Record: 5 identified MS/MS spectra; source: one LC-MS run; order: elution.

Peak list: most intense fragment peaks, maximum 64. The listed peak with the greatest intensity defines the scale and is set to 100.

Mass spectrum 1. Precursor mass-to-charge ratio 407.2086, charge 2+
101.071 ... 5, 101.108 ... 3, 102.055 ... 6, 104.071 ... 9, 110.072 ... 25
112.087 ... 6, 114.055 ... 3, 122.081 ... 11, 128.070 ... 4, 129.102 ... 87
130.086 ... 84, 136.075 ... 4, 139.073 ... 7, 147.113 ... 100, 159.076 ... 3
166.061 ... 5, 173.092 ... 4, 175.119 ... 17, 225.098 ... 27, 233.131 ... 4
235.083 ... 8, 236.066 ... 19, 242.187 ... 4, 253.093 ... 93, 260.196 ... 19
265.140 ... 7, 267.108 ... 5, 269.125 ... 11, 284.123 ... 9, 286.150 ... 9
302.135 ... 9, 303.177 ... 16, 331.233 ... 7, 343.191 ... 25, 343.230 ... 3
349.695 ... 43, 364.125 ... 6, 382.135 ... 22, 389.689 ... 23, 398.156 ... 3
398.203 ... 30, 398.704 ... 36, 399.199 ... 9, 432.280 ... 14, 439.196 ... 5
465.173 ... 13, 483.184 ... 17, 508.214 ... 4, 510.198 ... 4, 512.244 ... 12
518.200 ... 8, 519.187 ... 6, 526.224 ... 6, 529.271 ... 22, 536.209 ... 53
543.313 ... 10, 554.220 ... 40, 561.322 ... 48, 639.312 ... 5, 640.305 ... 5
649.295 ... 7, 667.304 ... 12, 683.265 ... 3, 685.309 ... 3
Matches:
1. DHETALK 99%
PTMs: none; Theoretical neutral mass: 812.4028 Da; Precursor error: -0.2 ppm; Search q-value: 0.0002; Residues whose order the peaks leave open: none
Peaks accounted for:
101.071 ... 5 [?], 101.108 ... 3 [imm(K)], 102.055 ... 6 [imm(E)], 104.071 ... 9 [?], 110.072 ... 25 [imm(H)]
112.087 ... 6 [?], 114.055 ... 3 [?], 122.081 ... 11 [?], 128.070 ... 4 [?], 129.102 ... 87 [y1-H2O]
130.086 ... 84 [y1-NH3], 136.075 ... 4 [?], 139.073 ... 7 [?], 147.113 ... 100 [y1], 159.076 ... 3 [?]
166.061 ... 5 [?], 173.092 ... 4 [int(TA)], 175.119 ... 17 [?], 225.098 ... 27 [a2], 233.131 ... 4 [?]
235.083 ... 8 [b2-H2O], 236.066 ... 19 [?], 242.187 ... 4 [y2-H2O], 253.093 ... 93 [b2], 260.196 ... 19 [y2]
265.140 ... 7 [?], 267.108 ... 5 [int(HE)], 269.125 ... 11 [?], 284.123 ... 9 [int(ETA-H2O)], 286.150 ... 9 [?]
302.135 ... 9 [int(ETA)], 303.177 ... 16 [?], 331.233 ... 7 [y3], 343.191 ... 25 [?], 343.230 ... 3 [?]
349.695 ... 43 [y6(2+)], 364.125 ... 6 [b3-H2O], 382.135 ... 22 [b3], 389.689 ... 23 [?], 398.156 ... 3 [?]
398.203 ... 30 [parent-H2O(2+)], 398.704 ... 36 [?], 399.199 ... 9 [?], 432.280 ... 14 [y4], 439.196 ... 5 [int(HETA)]
465.173 ... 13 [b4-H2O], 483.184 ... 17 [b4], 508.214 ... 4 [?], 510.198 ... 4 [?], 512.244 ... 12 [?]
518.200 ... 8 [?], 519.187 ... 6 [?], 526.224 ... 6 [a5], 529.271 ... 22 [?], 536.209 ... 53 [b5-H2O]
543.313 ... 10 [y5-H2O], 554.220 ... 40 [b5], 561.322 ... 48 [y5], 639.312 ... 5 [a6], 640.305 ... 5 [?]
649.295 ... 7 [b6-H2O], 667.304 ... 12 [b6], 683.265 ... 3 [?], 685.309 ... 3 [?]

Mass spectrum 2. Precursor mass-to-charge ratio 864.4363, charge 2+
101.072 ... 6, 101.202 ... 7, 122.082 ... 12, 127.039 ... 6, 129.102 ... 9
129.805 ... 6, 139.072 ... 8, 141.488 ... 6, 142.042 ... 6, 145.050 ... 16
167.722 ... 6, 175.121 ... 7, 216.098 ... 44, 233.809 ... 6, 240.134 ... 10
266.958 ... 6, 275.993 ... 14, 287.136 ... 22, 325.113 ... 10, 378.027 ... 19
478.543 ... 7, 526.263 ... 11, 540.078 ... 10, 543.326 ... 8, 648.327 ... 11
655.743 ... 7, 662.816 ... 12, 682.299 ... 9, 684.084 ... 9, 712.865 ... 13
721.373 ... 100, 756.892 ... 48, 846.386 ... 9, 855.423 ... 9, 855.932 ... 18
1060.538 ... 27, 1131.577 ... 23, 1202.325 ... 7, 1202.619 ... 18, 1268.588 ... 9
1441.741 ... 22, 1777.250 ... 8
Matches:
1. SQAPAAAAGNGEKDQGKK 90%
PTMs: none; Theoretical neutral mass: 1726.8598 Da; Precursor error: -1.0 ppm; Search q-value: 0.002; Residues whose order the peaks leave open: S1-Q2, P4-A6, G9-D14, Q15-K18
Peaks accounted for:
101.072 ... 6 [imm(Q)], 101.202 ... 7 [?], 122.082 ... 12 [?], 127.039 ... 6 [?], 129.102 ... 9 [y1-H2O]
129.805 ... 6 [?], 139.072 ... 8 [?], 141.488 ... 6 [?], 142.042 ... 6 [?], 145.050 ... 16 [?]
167.722 ... 6 [?], 175.121 ... 7 [?], 216.098 ... 44 [b2], 233.809 ... 6 [?], 240.134 ... 10 [int(APA)]
266.958 ... 6 [?], 275.993 ... 14 [?], 287.136 ... 22 [b3], 325.113 ... 10 [?], 378.027 ... 19 [?]
478.543 ... 7 [?], 526.263 ... 11 [b6], 540.078 ... 10 [?], 543.326 ... 8 [?], 648.327 ... 11 [?]
655.743 ... 7 [?], 662.816 ... 12 [?], 682.299 ... 9 [?], 684.084 ... 9 [?], 712.865 ... 13 [y15-NH3(2+)]
721.373 ... 100 [y15(2+)], 756.892 ... 48 [y16(2+)], 846.386 ... 9 [?], 855.423 ... 9 [?], 855.932 ... 18 [parent-NH3(2+)]
1060.538 ... 27 [y10], 1131.577 ... 23 [y11], 1202.325 ... 7 [?], 1202.619 ... 18 [y12], 1268.588 ... 9 [b14]
1441.741 ... 22 [y15], 1777.250 ... 8 [?]

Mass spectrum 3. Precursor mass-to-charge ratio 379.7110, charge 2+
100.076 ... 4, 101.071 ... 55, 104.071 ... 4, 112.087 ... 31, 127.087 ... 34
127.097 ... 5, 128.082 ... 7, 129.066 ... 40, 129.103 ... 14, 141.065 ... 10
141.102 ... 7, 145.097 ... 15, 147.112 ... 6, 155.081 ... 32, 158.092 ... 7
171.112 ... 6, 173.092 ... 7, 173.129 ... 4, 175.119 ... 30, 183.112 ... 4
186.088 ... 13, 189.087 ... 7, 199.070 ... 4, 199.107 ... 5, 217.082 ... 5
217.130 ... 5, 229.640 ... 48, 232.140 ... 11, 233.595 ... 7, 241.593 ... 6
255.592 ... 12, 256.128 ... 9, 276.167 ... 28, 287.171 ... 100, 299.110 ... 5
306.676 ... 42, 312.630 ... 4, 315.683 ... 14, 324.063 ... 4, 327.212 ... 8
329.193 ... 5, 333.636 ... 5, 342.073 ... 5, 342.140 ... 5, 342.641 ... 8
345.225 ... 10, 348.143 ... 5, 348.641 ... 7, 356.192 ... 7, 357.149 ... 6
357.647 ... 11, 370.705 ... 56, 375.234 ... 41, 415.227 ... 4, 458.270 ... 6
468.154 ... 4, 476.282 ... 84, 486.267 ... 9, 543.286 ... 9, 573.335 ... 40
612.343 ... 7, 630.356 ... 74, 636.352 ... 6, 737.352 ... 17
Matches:
1. GAGPTVTR 99%
PTMs: none; Theoretical neutral mass: 757.4083 Da; Precursor error: -1.1 ppm; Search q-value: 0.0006; Protein: Uncharacterized protein (AXG93_1615s1000, A0A176VUL2); Residues whose order the peaks leave open: G1-A2
Peaks accounted for:
100.076 ... 4 [?], 101.071 ... 55 [a2], 104.071 ... 4 [?], 112.087 ... 31 [imm(R-NH3)], 127.087 ... 34 [int(GP-CO)]
127.097 ... 5 [?], 128.082 ... 7 [?], 129.066 ... 40 [b2], 129.103 ... 14 [?], 141.065 ... 10 [?]
141.102 ... 7 [?], 145.097 ... 15 [?], 147.112 ... 6 [?], 155.081 ... 32 [int(GP)], 158.092 ... 7 [a3]
171.112 ... 6 [int(PT-CO)], 173.092 ... 7 [?], 173.129 ... 4 [?], 175.119 ... 30 [y1], 183.112 ... 4 [?]
186.088 ... 13 [b3], 189.087 ... 7 [?], 199.070 ... 4 [?], 199.107 ... 5 [int(PT)], 217.082 ... 5 [?]
217.130 ... 5 [?], 229.640 ... 48 [y4-H2O(2+)], 232.140 ... 11 [?], 233.595 ... 7 [?], 241.593 ... 6 [?]
255.592 ... 12 [?], 256.128 ... 9 [int(GPT)], 276.167 ... 28 [y2], 287.171 ... 100 [y5(2+)], 299.110 ... 5 [?]
306.676 ... 42 [y6-H2O(2+)], 312.630 ... 4 [?], 315.683 ... 14 [y6(2+)], 324.063 ... 4 [?], 327.212 ... 8 [?]
329.193 ... 5 [?], 333.636 ... 5 [?], 342.073 ... 5 [?], 342.140 ... 5 [?], 342.641 ... 8 [?]
345.225 ... 10 [?], 348.143 ... 5 [?], 348.641 ... 7 [?], 356.192 ... 7 [?], 357.149 ... 6 [?]
357.647 ... 11 [?], 370.705 ... 56 [parent-H2O(2+)], 375.234 ... 41 [y3], 415.227 ... 4 [?], 458.270 ... 6 [y4-H2O]
468.154 ... 4 [?], 476.282 ... 84 [y4], 486.267 ... 9 [?], 543.286 ... 9 [?], 573.335 ... 40 [y5]
612.343 ... 7 [y6-H2O], 630.356 ... 74 [y6], 636.352 ... 6 [?], 737.352 ... 17 [?]

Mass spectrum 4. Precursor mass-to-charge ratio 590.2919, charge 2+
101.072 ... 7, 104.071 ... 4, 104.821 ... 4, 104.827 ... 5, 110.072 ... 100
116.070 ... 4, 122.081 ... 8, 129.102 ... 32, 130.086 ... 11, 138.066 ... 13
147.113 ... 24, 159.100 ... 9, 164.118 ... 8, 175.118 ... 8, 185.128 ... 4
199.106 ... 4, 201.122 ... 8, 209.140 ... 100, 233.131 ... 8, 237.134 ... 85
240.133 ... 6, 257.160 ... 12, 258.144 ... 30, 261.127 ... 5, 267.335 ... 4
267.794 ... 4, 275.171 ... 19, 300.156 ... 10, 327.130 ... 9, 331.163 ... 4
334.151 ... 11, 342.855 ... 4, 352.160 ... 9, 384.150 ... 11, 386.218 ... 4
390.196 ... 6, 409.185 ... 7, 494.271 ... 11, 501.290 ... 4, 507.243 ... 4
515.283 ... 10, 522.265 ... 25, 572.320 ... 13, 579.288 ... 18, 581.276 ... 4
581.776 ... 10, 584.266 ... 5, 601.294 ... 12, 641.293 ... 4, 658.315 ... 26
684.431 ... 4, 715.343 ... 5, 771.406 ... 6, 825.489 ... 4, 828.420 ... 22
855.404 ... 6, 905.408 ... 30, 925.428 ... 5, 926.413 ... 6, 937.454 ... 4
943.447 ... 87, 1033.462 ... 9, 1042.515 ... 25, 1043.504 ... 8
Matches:
1. HVDGLGPNDQK 99%
PTMs: none; Theoretical neutral mass: 1178.5680 Da; Precursor error: +1.1 ppm; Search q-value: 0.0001; Protein: Cytochrome c-552/DMSO reductase-like haem-binding domain-containing protein (AXG93_3833s1230, A0A176VJZ4); Residues whose order the peaks leave open: P7-N8
Peaks accounted for:
101.072 ... 7 [imm(Q)], 104.071 ... 4 [?], 104.821 ... 4 [?], 104.827 ... 5 [?], 110.072 ... 100 [imm(H)]
116.070 ... 4 [?], 122.081 ... 8 [?], 129.102 ... 32 [y1-H2O], 130.086 ... 11 [y1-NH3], 138.066 ... 13 [?]
147.113 ... 24 [y1], 159.100 ... 9 [?], 164.118 ... 8 [?], 175.118 ... 8 [?], 185.128 ... 4 [?]
199.106 ... 4 [?], 201.122 ... 8 [?], 209.140 ... 100 [a2], 233.131 ... 8 [?], 237.134 ... 85 [b2]
240.133 ... 6 [?], 257.160 ... 12 [y2-H2O], 258.144 ... 30 [y2-NH3], 261.127 ... 5 [?], 267.335 ... 4 [?]
267.794 ... 4 [?], 275.171 ... 19 [y2], 300.156 ... 10 [?], 327.130 ... 9 [int(PND)], 331.163 ... 4 [?]
334.151 ... 11 [b3-H2O], 342.855 ... 4 [?], 352.160 ... 9 [b3], 384.150 ... 11 [int(GPND)], 386.218 ... 4 [?]
390.196 ... 6 [y3], 409.185 ... 7 [b4], 494.271 ... 11 [a5], 501.290 ... 4 [?], 507.243 ... 4 [?]
515.283 ... 10 [?], 522.265 ... 25 [b5], 572.320 ... 13 [?], 579.288 ... 18 [b6], 581.276 ... 4 [?]
581.776 ... 10 [parent-NH3(2+)], 584.266 ... 5 [y5-NH3], 601.294 ... 12 [y5], 641.293 ... 4 [y6-NH3], 658.315 ... 26 [y6]
684.431 ... 4 [?], 715.343 ... 5 [?], 771.406 ... 6 [y7], 825.489 ... 4 [?], 828.420 ... 22 [y8]
855.404 ... 6 [?], 905.408 ... 30 [b9], 925.428 ... 5 [y9-H2O], 926.413 ... 6 [y9-NH3], 937.454 ... 4 [?]
943.447 ... 87 [y9], 1033.462 ... 9 [b10], 1042.515 ... 25 [y10], 1043.504 ... 8 [?]

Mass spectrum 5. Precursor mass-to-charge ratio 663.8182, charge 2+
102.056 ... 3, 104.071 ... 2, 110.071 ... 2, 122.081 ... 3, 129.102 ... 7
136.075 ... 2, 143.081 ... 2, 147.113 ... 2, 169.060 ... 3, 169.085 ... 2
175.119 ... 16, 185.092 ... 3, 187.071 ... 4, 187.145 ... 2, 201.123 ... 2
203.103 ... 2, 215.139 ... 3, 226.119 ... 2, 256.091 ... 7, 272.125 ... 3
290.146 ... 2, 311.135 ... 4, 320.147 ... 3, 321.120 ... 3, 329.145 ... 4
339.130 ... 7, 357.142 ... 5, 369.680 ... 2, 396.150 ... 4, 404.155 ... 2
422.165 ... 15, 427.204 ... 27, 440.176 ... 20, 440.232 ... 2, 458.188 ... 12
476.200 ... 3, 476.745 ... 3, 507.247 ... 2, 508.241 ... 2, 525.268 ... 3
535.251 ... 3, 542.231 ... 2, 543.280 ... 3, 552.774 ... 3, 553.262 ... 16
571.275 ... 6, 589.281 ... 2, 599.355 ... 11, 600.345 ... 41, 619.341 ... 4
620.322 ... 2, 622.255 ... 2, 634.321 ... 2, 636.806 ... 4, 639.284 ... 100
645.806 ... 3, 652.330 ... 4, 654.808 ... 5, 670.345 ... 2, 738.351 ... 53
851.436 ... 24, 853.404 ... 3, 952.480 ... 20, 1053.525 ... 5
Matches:
1. EGSTTIVPDHDR 99%
PTMs: none; Theoretical neutral mass: 1325.6212 Da; Precursor error: +0.5 ppm; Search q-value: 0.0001; Protein: Uncharacterized protein (AXG93_2622s1020, A0A176VVZ0); Residues whose order the peaks leave open: E1-G2
Peaks accounted for:
102.056 ... 3 [a1], 104.071 ... 2 [?], 110.071 ... 2 [imm(H)], 122.081 ... 3 [?], 129.102 ... 7 [?]
136.075 ... 2 [?], 143.081 ... 2 [?], 147.113 ... 2 [?], 169.060 ... 3 [b2-H2O], 169.085 ... 2 [?]
175.119 ... 16 [y1], 185.092 ... 3 [int(TT-H2O)], 187.071 ... 4 [b2], 187.145 ... 2 [int(TI-CO)], 201.123 ... 2 [?]
203.103 ... 2 [int(TT)], 215.139 ... 3 [int(TI)], 226.119 ... 2 [?], 256.091 ... 7 [b3-H2O], 272.125 ... 3 [?]
290.146 ... 2 [y2], 311.135 ... 4 [?], 320.147 ... 3 [?], 321.120 ... 3 [?], 329.145 ... 4 [?]
339.130 ... 7 [?], 357.142 ... 5 [b4-H2O], 369.680 ... 2 [y6(2+)], 396.150 ... 4 [?], 404.155 ... 2 [?]
422.165 ... 15 [?], 427.204 ... 27 [y3], 440.176 ... 20 [?], 440.232 ... 2 [?], 458.188 ... 12 [b5-H2O]
476.200 ... 3 [b5], 476.745 ... 3 [y8(2+)], 507.247 ... 2 [?], 508.241 ... 2 [?], 525.268 ... 3 [?]
535.251 ... 3 [?], 542.231 ... 2 [y4], 543.280 ... 3 [?], 552.774 ... 3 [?], 553.262 ... 16 [?]
571.275 ... 6 [b6-H2O], 589.281 ... 2 [b6], 599.355 ... 11 [?], 600.345 ... 41 [?], 619.341 ... 4 [?]
620.322 ... 2 [?], 622.255 ... 2 [y5-NH3], 634.321 ... 2 [?], 636.806 ... 4 [?], 639.284 ... 100 [y5]
645.806 ... 3 [?], 652.330 ... 4 [?], 654.808 ... 5 [parent-H2O(2+)], 670.345 ... 2 [b7-H2O], 738.351 ... 53 [y6]
851.436 ... 24 [y7], 853.404 ... 3 [?], 952.480 ... 20 [y8], 1053.525 ... 5 [y9]

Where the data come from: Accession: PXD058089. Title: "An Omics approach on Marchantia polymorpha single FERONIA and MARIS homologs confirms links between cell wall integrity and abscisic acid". Sample origin: Marchantia polymorpha. For digestion, trypsin was used. Fragmentation was carried out by HCD, with Q Exactive Plus as the instrument.